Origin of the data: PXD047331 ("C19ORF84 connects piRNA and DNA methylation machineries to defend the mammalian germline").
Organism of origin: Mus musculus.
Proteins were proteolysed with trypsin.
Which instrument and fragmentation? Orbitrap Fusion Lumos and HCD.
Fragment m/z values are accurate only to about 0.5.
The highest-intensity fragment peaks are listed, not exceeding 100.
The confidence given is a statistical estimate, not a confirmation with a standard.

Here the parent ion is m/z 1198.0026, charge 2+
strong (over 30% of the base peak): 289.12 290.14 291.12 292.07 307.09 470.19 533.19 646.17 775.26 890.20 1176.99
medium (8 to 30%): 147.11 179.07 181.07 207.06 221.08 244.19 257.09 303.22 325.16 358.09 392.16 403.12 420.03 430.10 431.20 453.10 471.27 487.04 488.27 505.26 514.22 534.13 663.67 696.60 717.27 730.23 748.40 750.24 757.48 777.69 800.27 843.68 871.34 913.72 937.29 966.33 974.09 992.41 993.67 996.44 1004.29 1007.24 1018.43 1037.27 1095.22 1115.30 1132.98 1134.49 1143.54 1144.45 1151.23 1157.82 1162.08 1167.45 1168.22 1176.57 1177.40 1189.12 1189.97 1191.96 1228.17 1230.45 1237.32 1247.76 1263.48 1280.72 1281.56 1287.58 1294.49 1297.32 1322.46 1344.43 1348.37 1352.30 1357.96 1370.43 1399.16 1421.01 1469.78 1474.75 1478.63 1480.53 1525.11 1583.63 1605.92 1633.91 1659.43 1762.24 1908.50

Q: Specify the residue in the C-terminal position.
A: It is cysteine (C).

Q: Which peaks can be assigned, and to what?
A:
y1: 179.07
b4: 257.09
y2-H2O: 289.12
y2: 307.09
a5: 392.16
b5: 420.03
y3-NH3: 453.10
y3: 470.19
y3 M+1: 471.27
a6: 505.26
b6: 533.19
b7: 646.17
b8: 775.26
b9: 890.20
b10: 1037.27
y9: 1115.30
b11: 1151.23
p-H2O^2: 1189.12
b12-NH3: 1263.48

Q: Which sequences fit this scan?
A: AGAGYILEDFNEAQC(cam)NTAYQC(cam)
Reliability: secure, 99%